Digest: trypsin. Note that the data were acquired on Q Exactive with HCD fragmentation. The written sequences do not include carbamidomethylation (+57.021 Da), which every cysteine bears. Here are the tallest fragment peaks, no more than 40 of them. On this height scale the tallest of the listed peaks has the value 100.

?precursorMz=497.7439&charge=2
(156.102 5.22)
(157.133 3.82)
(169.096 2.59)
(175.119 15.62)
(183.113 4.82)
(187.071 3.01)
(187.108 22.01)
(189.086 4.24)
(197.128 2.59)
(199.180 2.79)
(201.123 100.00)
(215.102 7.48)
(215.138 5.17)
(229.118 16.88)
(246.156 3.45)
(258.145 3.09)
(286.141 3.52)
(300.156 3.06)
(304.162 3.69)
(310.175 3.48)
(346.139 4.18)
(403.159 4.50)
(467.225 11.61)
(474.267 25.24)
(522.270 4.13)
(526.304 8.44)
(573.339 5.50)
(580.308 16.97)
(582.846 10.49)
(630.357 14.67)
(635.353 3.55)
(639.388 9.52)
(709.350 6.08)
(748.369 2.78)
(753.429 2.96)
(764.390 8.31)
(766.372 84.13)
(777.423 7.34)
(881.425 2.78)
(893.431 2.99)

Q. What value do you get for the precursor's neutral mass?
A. 993.473 Da, calculated as (m/z − 1.00728) × 2.

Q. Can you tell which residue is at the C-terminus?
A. R = arginine.

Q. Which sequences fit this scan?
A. DIGEIYER (secure)

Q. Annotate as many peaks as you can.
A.
- 175.12: y1
- 187.07: internal GE
- 201.12: a2
- 229.12: b2
- 258.15: a3
- 286.14: b3
- 300.16: internal IGE
- 304.16: y2
- 467.23: y3
- 580.31: y4
- 709.35: y5
- 748.37: y6-H2O
- 766.37: y6